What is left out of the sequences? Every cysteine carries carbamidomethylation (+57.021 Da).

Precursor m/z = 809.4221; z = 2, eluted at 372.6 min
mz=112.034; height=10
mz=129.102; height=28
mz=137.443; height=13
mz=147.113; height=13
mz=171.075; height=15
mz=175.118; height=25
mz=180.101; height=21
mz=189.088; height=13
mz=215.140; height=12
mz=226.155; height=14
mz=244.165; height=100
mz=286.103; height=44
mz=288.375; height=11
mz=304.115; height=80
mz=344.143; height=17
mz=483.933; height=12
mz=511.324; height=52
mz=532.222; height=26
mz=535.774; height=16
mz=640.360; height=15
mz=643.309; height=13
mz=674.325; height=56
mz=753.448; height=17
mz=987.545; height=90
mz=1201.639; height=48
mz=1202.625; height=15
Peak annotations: 147.113: y1, 244.165: y2, 511.324: y5, 640.360: y6, 753.448: y7, 987.545: y9, 1201.639: y11, 189.088: b2, 304.115: b3, 532.222: b5, 129.102: y1-H2O, 226.155: y2-H2O, 171.075: b2-H2O, 286.103: b3-H2O, 344.143: internal DLD
Best match: TSDLDVSFIEGPIPK - 99%
Modified residues: none
Elemental formula: C73H116N16O25
Explained intensity: 74%
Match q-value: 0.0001
Order not shown by the fragments: T1-S2, S7-F8, G11-I13

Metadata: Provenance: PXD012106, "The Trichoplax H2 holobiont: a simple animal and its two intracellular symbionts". The sample was prepared from Trichoplax sp. H2. Sample details: material: whole animals. Proteolysis was carried out with trypsin. Acquired on Q Exactive with HCD.